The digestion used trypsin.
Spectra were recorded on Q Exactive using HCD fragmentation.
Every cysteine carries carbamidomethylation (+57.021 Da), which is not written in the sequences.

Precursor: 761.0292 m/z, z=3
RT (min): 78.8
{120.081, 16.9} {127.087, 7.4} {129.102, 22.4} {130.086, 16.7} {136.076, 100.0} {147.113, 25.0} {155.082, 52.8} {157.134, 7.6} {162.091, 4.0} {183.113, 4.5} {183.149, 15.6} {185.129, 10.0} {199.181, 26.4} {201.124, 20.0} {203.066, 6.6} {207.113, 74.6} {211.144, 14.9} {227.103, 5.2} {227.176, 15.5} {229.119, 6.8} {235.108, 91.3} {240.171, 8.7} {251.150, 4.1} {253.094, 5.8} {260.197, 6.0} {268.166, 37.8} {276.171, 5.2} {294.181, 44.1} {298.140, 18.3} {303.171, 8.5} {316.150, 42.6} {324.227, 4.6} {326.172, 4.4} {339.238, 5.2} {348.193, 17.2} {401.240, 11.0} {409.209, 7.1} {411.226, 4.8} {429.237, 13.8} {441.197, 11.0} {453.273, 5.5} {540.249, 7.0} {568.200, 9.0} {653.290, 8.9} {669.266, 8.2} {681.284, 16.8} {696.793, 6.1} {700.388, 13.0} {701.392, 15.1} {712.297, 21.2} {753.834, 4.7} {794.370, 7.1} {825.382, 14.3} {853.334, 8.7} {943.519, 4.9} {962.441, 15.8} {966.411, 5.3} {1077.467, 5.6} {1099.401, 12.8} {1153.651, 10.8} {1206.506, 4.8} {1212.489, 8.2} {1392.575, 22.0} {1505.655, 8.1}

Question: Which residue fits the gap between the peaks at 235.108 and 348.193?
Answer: With a residue mass of 113.084, leucine or isoleucine (L/I) matches the gap of 113.085.

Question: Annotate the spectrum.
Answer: 120.081 -> imm F | 129.102 -> y1-H2O | 130.086 -> y1-NH3 | 136.076 -> imm Y | 147.113 -> y1 | 157.134 -> int AI-CO | 183.113 -> int LS-H2O | 185.129 -> int AI | 199.181 -> int IL-CO | 201.124 -> int LS | 203.066 -> int SD | 207.113 -> a2 | 227.176 -> int IL | 229.119 -> int DI | 235.108 -> b2 | 251.150 -> int HL | 253.094 -> int DH | 276.171 -> y2-H2O | 294.181 -> y2 | 298.140 -> int LSD-H2O | 316.150 -> int LSD | 348.193 -> b3 | 409.209 -> y3 | 429.237 -> int ILSD | 540.249 -> y4 | 696.793 -> y12 2+ | 712.297 -> y6 | 825.382 -> y7 | 962.441 -> y8 | 1077.467 -> y9 | 1206.506 -> y10 | 1392.575 -> y12 | 1505.655 -> y13

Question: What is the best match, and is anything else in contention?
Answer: YAILSDILGEEDHLGDMDFK, 0.99